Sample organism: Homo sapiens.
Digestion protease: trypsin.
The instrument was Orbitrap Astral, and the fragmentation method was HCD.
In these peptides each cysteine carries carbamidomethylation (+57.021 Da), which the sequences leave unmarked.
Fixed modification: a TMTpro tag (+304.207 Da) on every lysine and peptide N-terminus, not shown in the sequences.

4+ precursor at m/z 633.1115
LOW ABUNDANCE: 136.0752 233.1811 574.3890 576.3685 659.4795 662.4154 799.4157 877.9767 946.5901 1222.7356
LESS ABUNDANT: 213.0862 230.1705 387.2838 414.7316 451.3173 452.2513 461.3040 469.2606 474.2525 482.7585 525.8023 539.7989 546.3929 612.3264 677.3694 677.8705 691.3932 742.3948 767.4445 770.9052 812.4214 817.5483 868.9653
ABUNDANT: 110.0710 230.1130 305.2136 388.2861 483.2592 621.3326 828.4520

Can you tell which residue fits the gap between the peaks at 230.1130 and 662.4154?
It works out to 432.3024, which fits lysine (K) with a TMTpro tag (residue mass 432.3021).

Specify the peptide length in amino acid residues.
17 residues.

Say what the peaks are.
110.0710 H immonium | 136.0752 Y immonium | 213.0862 y2-NH3 | 230.1130 y2 | 305.2136 whole tag | 414.7316 b5²⁺ | 452.2513 b9³⁺ | 474.2525 b6-H2O²⁺ | 483.2592 b6²⁺ | 539.7989 b7²⁺ | 546.3929 int. LK | 576.3685 b3 | 612.3264 b8-H2O²⁺ | 621.3326 b8²⁺ | 659.4795 int. LLK | 662.4154 y3 | 677.8705 b9²⁺ | 691.3932 b4 | 742.3948 b10²⁺ | 767.4445 b15³⁺ | 770.9052 b11²⁺ | 812.4214 b12-H2O²⁺ | 828.4520 b5 | 868.9653 b13-H2O²⁺ | 877.9767 b13²⁺

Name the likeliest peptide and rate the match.
ALSDHHIYLEGTLLKPN
P(correct): 99%
Close rivals: none

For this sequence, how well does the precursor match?
Error -3.1 ppm vs. calculated m/z 633.1135.

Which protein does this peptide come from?
Fructose-bisphosphate aldolase A (ALDOA, P04075), residues 216 to 232.

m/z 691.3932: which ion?
m/z 691.3932 is assigned as b4, that is, the first 4 residues (ALSD), charge 1+.

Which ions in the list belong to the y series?
y2 and y3.